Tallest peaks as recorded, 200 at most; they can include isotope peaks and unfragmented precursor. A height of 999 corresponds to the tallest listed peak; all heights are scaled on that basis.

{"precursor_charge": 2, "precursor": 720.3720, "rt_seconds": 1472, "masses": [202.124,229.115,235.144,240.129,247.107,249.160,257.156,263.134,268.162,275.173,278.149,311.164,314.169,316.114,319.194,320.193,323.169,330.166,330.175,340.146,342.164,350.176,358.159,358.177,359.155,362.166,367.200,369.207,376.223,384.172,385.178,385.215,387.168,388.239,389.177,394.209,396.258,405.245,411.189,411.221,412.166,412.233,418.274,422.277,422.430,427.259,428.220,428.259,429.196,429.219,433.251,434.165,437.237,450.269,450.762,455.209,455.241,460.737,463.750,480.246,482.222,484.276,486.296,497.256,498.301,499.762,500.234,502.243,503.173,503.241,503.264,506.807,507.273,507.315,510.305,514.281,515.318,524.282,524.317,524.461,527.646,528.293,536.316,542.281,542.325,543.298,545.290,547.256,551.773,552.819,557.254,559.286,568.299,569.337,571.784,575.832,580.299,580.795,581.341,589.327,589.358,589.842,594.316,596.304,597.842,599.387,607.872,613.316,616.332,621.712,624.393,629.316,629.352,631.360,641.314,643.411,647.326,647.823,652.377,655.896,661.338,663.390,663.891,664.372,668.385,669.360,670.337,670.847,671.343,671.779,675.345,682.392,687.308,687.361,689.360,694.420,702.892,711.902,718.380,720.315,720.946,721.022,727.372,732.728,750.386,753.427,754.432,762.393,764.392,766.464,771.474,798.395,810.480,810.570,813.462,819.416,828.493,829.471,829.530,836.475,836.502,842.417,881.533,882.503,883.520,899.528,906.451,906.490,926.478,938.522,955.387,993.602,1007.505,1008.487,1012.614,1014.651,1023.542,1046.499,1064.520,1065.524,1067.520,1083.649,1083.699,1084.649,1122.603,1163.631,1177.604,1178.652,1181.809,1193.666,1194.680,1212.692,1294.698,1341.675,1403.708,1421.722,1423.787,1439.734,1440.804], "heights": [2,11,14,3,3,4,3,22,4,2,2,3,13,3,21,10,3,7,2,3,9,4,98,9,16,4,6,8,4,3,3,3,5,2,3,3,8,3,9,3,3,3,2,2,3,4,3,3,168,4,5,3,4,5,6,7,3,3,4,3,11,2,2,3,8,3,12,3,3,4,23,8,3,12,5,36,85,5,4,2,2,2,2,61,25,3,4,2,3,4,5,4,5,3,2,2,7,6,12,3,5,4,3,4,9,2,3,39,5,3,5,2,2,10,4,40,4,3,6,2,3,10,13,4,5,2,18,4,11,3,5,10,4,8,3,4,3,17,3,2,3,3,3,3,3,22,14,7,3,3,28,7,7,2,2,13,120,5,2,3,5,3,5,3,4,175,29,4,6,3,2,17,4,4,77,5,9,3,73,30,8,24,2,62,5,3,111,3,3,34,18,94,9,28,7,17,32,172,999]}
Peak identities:
y2 278.149
y4 503.264
y5 631.360
y6 762.393
y7 819.416
y8 906.451
y9 1007.505
y10 1064.520
y11 1177.604
b3 376.223
y11-H2O 2+ 580.299
a2 235.144
precursor 1439.734
y10 iso1 1065.524
Best candidate: VYLGTSGMKPQMK, 90%
PTMs: none | Formula: C63H106N16O18S2 | Precursor error: -1.2 ppm | Intensity explained: 14% | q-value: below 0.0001 | Species: Caulobacter vibrioides

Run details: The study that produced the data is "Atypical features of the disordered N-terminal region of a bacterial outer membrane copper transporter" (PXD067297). Origin (species): Caulobacter vibrioides NA1000. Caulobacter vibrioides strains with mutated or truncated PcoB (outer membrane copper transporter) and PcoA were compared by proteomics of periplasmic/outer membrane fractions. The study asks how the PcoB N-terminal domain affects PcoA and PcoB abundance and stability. Digestion protease: trypsin. Instrument used: timsTOF Pro.